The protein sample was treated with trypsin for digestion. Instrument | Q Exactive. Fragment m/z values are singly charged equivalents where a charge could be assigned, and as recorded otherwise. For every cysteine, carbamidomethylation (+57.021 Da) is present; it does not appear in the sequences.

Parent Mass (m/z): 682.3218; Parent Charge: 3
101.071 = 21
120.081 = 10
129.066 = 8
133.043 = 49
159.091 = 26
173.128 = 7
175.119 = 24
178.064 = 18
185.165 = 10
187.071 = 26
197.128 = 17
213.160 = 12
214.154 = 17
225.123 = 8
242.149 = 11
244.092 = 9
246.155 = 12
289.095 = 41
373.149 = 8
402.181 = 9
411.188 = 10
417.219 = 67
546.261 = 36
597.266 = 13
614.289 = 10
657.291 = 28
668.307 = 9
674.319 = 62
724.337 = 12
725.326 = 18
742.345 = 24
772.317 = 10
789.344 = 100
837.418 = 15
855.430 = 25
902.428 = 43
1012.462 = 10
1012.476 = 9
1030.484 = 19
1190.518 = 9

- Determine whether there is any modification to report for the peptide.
  No, none.

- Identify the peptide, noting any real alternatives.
  1. QLGEWAGLCQLDQEGNAR: confident

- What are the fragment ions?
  [(789.344, "y7"), (417.219, "y4"), (674.319, "y6"), (133.043, "imm(C(cam))"), (902.428, "y8"), (289.095, "int CQ"), (546.261, "y5"), (657.291, "y6-NH3"), (159.091, "imm(W)"), (187.071, "int GE"), (855.430, "b8"), (175.119, "y1"), (742.345, "b7"), (101.071, "a1"), (1030.484, "y9"), (725.326, "b7-NH3"), (214.154, "a2"), (837.418, "b8-H2O"), (597.266, "b5-NH3"), (246.155, "y2"), (724.337, "b7-H2O"), (242.149, "b2"), (772.317, "y7-NH3"), (614.289, "b5"), (411.188, "b4-NH3"), (402.181, "int LCQ"), (244.092, "int DQ"), (1190.518, "y10"), (668.307, "b6-NH3"), (1012.476, "y9-H2O"), (225.123, "b2-NH3"), (129.066, "int AG"), (373.149, "int GEW")]

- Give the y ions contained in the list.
  y1, y2, y4, y5, y6, y7, y8, y9 and y10.

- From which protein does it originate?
  40S ribosomal protein S12 (DASC09_016530, A0AAV5QHS4, Saccharomycopsis crataegensis), residues 96 to 113.